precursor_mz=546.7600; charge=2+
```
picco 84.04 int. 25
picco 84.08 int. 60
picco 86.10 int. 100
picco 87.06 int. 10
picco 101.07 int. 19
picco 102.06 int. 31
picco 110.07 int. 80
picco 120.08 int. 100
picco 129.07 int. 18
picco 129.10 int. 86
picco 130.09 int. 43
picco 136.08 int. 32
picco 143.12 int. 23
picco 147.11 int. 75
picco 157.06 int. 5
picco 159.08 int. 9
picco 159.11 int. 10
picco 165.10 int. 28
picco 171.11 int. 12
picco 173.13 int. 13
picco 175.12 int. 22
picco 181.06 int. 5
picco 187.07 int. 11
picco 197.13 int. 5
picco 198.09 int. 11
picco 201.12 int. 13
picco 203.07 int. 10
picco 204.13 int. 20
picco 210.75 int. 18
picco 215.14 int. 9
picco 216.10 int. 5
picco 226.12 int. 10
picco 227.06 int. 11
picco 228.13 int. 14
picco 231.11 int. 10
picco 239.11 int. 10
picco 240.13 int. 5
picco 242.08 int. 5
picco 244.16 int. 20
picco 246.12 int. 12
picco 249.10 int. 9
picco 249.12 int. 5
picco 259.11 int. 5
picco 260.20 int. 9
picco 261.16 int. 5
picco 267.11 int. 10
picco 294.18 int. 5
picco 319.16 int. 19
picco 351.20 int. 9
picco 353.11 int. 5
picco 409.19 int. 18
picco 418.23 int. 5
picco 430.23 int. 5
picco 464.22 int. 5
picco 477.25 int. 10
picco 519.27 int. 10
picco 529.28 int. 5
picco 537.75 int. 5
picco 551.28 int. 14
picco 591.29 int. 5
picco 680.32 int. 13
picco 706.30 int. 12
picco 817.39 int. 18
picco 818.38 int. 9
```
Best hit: FQHEAEGFK
Confidence: 99%
Calculated mass: 1091.5036 Da
Matched intensity: 50%
Backbone bonds with an ion: 6 of 8
Order not shown by the fragments: F1-Q2, A5-E6
Annotated peaks: imm(E-H2O) 84.04, imm(K-NH3) 84.08, imm(Q) 101.07, imm(E) 102.06, imm(H) 110.07, imm(F) 120.08, y1-H2O 129.10, y1-NH3 130.09, y1 147.11, b2-NH3 259.11, y2 294.18, y3 351.20, y7^2+ 409.19, y8-H2O^2+ 464.22, parent-H2O^2+ 537.75, y5 551.28, y6 680.32, y7 817.39

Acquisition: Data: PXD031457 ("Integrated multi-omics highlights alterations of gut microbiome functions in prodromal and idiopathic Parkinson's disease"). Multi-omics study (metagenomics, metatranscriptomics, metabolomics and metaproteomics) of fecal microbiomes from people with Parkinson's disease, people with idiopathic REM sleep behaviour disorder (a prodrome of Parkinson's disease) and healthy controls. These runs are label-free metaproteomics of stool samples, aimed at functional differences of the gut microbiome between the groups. The sample: organism: human gut metagenome; material: feces. Proteins were proteolysed with trypsin. The measurements were made on Q Exactive HF.